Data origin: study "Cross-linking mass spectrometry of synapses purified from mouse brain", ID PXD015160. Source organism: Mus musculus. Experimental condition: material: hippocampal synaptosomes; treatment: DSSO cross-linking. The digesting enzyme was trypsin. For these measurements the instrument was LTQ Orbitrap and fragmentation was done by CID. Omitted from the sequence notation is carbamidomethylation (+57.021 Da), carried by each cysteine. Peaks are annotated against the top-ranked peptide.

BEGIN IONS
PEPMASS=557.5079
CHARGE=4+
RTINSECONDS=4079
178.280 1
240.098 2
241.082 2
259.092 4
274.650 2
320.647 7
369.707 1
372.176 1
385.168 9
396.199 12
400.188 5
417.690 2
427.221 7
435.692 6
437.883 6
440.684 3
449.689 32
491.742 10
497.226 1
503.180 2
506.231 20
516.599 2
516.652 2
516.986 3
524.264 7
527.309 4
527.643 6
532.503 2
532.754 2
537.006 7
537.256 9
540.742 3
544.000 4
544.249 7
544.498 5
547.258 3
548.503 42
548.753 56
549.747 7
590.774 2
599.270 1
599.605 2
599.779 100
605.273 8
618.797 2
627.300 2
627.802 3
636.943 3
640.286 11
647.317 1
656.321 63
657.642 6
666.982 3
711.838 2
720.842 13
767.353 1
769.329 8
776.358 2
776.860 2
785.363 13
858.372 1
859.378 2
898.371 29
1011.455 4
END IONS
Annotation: 369.707 is y5^2+ | 427.221 is y6^2+ +D | 491.742 is y7^2+ +E | 599.779 is y9^2+ +SE | 400.188 is y9^3+ | 656.321 is y10^2+ +L | 437.883 is y10^3+ | 720.842 is y11^2+ +E | 785.363 is y12^2+ +E | 605.273 is y14^3+ +PM(ox) | 547.258 is y8-H2O^2+ | 590.774 is y9-H2O^2+ | 647.317 is y10-H2O^2+ | 711.838 is y11-H2O^2+ | 776.358 is y12-H2O^2+ | 240.098 is b2-H2O | 241.082 is b2-NH3 | 396.199 is b3-H2O | 640.286 is b5-H2O | 320.647 is b5-H2O^2+ | 769.329 is b6-H2O | 385.168 is b6-H2O^2+ | 898.371 is b7-H2O | 449.689 is b7-H2O^2+ | 1011.455 is b8-H2O | 506.231 is b8-H2O^2+ | 549.747 is b9-H2O^2+ | 259.092 is int(EE) | 372.176 is int(EEL) | 503.180 is int(PM(ox)EE) | 776.860 is y12-H2O^2+ 13C
Putative peptide: EQRPM(ox)EELSEEDRFM(ox)LR 99%
PTMs: oxidation on M5 and oxidation on M15
Formula: C91H147N27O34S2
Theoretical neutral mass: 2226.0045 Da
Precursor mass error: -0.9 ppm
Intensity explained: 65%
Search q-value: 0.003
Protein match: Formin-like protein 1 (Fmnl1, Q9JL26)
Organism: Mus musculus
Measured neutral mass: 2226.002 Da
Order taken from the database: E1-R3, P4-M5, S9-E10, R13-R17